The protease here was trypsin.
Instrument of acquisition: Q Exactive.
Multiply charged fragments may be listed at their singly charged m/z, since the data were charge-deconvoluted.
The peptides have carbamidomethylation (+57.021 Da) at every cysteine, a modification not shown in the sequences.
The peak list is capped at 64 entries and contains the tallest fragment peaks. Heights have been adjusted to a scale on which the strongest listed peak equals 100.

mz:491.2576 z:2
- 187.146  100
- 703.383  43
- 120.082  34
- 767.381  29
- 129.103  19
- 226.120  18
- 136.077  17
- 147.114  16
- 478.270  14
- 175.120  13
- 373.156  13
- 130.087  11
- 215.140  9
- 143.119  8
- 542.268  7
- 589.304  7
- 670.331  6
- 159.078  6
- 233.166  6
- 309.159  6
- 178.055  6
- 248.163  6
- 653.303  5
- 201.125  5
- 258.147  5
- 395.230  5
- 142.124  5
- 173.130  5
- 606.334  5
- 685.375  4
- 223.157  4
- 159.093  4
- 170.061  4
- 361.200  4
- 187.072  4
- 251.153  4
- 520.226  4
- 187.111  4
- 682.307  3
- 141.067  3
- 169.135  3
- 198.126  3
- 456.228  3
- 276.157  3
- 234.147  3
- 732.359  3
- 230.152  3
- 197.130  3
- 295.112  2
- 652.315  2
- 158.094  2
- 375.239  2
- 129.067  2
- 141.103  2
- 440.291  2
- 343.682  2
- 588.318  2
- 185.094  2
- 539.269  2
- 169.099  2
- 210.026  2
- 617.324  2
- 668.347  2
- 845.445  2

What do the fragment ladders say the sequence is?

The precursor, m/z 491.2576 with charge state 2+, has neutral mass 980.501 Da.

y ladder (C-terminus first), start = water + proton (19.018):
y1 147.114: +128.096 = K
y2 248.163: +101.049 = T
y3 395.230: +147.067 = F
y4 542.268: +147.038 = M(+15.99)
y5 670.331: +128.063 = Q
y6 767.381: +97.050 = P
The gap from the last y ion to the whole peptide (MH+) is 214.13, which corresponds to a gap that could be L/I + T

That gives [gap 214.13]PQM(+15.99)FTK; these steps do not settle the rest.

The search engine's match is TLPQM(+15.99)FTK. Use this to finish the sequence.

Gap 214.13 -> TL (214.132)
Calculated mass 980.500 Da; observed 980.501 Da.

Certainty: 0.99
Fragment matches: {"187.146": "a2", "703.383": "y6-CH4SO", "120.082": "imm. F", "767.381": "y6", "129.103": "y1-H2O", "226.120": "int(PQ)", "147.114": "y1", "478.270": "y4-CH4SO", "373.156": "int(PQM(+15.99))", "130.087": "y1-NH3", "215.140": "b2", "542.268": "y4", "670.331": "y5", "248.163": "y2", "653.303": "y5-NH3", "395.230": "y3", "520.226": "int(PQM(+15.99)F)", "198.126": "int(PQ-CO)", "230.152": "y2-H2O", "197.130": "b2-H2O", "295.112": "int(M(+15.99)F)", "652.315": "y5-H2O"}